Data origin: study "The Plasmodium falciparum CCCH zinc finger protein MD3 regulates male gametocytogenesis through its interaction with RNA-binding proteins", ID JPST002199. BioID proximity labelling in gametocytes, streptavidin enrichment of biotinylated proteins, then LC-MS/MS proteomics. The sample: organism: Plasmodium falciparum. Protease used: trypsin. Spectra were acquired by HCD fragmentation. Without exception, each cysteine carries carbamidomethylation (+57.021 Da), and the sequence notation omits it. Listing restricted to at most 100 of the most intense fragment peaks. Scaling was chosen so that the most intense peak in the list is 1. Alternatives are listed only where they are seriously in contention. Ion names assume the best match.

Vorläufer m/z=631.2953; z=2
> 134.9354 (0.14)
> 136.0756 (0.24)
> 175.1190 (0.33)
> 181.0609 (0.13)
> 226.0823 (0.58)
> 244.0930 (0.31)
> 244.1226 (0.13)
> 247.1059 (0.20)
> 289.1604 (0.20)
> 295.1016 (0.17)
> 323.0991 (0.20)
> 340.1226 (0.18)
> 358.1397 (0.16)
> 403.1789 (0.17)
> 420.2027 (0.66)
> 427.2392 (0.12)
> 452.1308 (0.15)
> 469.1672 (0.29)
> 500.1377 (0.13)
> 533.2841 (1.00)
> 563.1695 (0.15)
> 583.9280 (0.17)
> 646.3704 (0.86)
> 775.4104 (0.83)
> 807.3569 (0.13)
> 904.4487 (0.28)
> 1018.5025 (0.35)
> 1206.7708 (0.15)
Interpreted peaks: 175.1190 = y1 +R, 289.1604 = y2 +N, 420.2027 = y3 +M, 533.2841 = y4 +I, 646.3704 = y5 +I, 775.4104 = y6 +E, 904.4487 = y7 +E, 1018.5025 = y8 +N, 244.0930 = b2 +EN, 358.1397 = b3 +N, 403.1789 = y3-NH3, 226.0823 = b2-H2O, 340.1226 = b3-H2O, 469.1672 = b4-H2O
Peptide call: ENNEEIIMNR (99%)
Elemental formula: C50H84N16O20S
Theoretical neutral mass: 1260.5769 Da
Bonds covered: 8 of 9
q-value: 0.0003